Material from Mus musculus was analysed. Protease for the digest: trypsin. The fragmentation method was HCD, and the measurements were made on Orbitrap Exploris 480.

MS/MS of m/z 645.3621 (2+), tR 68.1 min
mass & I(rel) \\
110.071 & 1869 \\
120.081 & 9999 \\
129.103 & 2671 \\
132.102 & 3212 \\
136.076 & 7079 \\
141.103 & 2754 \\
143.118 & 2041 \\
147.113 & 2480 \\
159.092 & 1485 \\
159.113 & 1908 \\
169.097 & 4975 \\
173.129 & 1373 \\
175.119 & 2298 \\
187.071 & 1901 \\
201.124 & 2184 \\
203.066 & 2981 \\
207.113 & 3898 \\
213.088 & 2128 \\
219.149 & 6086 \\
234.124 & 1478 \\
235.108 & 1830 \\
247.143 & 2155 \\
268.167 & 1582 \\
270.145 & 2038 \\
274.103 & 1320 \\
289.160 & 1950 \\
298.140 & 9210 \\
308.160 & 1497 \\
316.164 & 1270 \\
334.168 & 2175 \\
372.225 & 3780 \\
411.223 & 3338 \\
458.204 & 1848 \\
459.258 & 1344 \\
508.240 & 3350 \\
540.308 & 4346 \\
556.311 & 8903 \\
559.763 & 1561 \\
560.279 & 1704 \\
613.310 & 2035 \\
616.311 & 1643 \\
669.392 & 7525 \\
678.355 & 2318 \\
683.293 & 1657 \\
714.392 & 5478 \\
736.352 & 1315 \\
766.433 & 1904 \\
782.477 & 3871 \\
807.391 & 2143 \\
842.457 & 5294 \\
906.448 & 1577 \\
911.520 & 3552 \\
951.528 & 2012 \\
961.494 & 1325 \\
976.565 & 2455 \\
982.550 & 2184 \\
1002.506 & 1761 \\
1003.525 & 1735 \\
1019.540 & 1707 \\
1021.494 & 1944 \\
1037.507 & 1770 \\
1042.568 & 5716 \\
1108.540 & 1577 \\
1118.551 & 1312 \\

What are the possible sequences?
(pyro)-QVPAEILPSPQK
Estimated confidence: 0.99

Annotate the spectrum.
298.140 (int PAE); 556.311 (y5); 669.392 (y6); 540.308 (y10²⁺); 782.477 (y7); 372.225 (y3); 911.520 (y8); 508.240 (b5); 411.223 (int PAEI); 129.103 (y1-H2O); 147.113 (y1); 982.550 (y9); 268.167 (int VPA); 308.160 (b3); 459.258 (y4)

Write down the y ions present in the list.
y1, y3, y4, y5, y6, y7, y8, y9 and y10.